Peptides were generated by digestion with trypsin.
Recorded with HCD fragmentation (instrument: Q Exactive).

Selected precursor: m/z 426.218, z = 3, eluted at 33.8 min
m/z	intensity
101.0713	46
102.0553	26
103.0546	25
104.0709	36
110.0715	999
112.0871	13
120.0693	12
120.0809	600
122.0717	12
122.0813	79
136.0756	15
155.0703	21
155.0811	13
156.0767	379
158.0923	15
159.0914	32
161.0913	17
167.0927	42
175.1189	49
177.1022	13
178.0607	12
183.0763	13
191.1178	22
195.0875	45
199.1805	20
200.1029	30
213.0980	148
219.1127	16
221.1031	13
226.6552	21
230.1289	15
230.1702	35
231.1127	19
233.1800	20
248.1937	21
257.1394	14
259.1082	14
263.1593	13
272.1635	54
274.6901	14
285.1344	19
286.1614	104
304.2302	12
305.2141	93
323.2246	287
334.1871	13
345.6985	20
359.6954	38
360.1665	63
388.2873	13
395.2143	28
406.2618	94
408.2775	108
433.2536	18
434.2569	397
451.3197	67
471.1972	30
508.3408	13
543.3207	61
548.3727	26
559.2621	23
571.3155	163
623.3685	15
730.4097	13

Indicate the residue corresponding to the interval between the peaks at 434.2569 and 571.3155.
It works out to 137.0586, which fits histidine (H) (residue mass 137.0589).

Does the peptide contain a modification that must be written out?
Yes, record a TMTpro tag on the N-terminus.

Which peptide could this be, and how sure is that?
[TMTpro]-EHFAQFGH
Conf.: 99%
Other candidates: none close

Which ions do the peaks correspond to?
156.0767 is y1+; 213.0980 is y2+; 360.1665 is y3+; 559.2621 is y5+; 434.2569 is b1+; 571.3155 is b2+; 286.1614 is b2++; 359.6954 is b3++; 395.2143 is b4++; 195.0875 is y2-H2O+; 471.1972 is y4-NH3+; 406.2618 is a1+; 543.3207 is a2+; 191.1178 is int FA-CO; 200.1029 is int AQ; 219.1127 is int FA; 257.1394 is int HF-CO; 285.1344 is int HF; 101.0713 is Q immonium; 102.0553 is E immonium; 110.0715 is H immonium; 120.0809 is F immonium; 305.2141 is whole tag

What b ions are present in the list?
b1, b2, b3 and b4.